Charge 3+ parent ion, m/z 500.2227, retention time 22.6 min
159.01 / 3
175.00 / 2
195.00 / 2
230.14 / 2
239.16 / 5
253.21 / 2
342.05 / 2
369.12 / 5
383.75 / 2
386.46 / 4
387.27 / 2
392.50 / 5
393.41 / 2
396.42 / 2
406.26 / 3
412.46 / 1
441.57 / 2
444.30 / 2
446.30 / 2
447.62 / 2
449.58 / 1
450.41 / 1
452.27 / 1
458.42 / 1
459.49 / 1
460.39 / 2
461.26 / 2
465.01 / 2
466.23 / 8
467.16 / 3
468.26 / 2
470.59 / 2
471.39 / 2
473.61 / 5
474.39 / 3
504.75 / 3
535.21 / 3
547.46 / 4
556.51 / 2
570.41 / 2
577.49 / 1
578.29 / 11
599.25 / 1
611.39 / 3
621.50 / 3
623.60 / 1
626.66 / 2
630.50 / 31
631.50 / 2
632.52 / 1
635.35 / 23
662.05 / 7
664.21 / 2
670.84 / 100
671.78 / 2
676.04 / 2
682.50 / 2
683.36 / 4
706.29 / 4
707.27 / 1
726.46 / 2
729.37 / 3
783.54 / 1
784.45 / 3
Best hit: SAANFSEKEEAC(cam)R (confidence 99%)
Modified residues: carbamidomethylation on C12 | Molecular formula: C60H95N19O24S | Monoisotopic mass: 1497.6518 Da | Intensity explained: 49% | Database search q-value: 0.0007 | From protein: Cullin-9 (Cul9, Q80TT8) | Location: 603-615 | Organism: Mus musculus | Observed mass: 1497.646 Da
Ion assignments:
159.01 / 3 = b2
175.00 / 2 = y1
195.00 / 2 = unassigned
230.14 / 2 = unassigned
239.16 / 5 = unassigned
253.21 / 2 = unassigned
342.05 / 2 = unassigned
369.12 / 5 = unassigned
383.75 / 2 = unassigned
386.46 / 4 = unassigned
387.27 / 2 = unassigned
392.50 / 5 = unassigned
393.41 / 2 = unassigned
396.42 / 2 = unassigned
406.26 / 3 = y3
412.46 / 1 = unassigned
441.57 / 2 = unassigned
444.30 / 2 = unassigned
446.30 / 2 = unassigned
447.62 / 2 = unassigned
449.58 / 1 = unassigned
450.41 / 1 = unassigned
452.27 / 1 = unassigned
458.42 / 1 = unassigned
459.49 / 1 = unassigned
460.39 / 2 = unassigned
461.26 / 2 = unassigned
465.01 / 2 = unassigned
466.23 / 8 = unassigned
467.16 / 3 = unassigned
468.26 / 2 = unassigned
470.59 / 2 = unassigned
471.39 / 2 = unassigned
473.61 / 5 = unassigned
474.39 / 3 = unassigned
504.75 / 3 = y8++
535.21 / 3 = y4
547.46 / 4 = b10++
556.51 / 2 = unassigned
570.41 / 2 = unassigned
577.49 / 1 = unassigned
578.29 / 11 = b6 or y9++
599.25 / 1 = unassigned
611.39 / 3 = unassigned
621.50 / 3 = unassigned
623.60 / 1 = unassigned
626.66 / 2 = unassigned
630.50 / 31 = unassigned
631.50 / 2 = unassigned
632.52 / 1 = unassigned
635.35 / 23 = y10++
662.05 / 7 = unassigned
664.21 / 2 = unassigned
670.84 / 100 = y11++
671.78 / 2 = unassigned
676.04 / 2 = unassigned
682.50 / 2 = unassigned
683.36 / 4 = unassigned
706.29 / 4 = y12++
707.27 / 1 = unassigned
726.46 / 2 = unassigned
729.37 / 3 = unassigned
783.54 / 1 = unassigned
784.45 / 3 = unassigned

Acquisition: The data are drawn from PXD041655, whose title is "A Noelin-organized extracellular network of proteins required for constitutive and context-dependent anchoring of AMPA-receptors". Species in the dataset: Mus musculus and Rattus norvegicus. Proteolytic enzyme: trypsin. Fragmentation was carried out by CID. Low-resolution MS/MS; allow 0.5 m/z on fragment masses.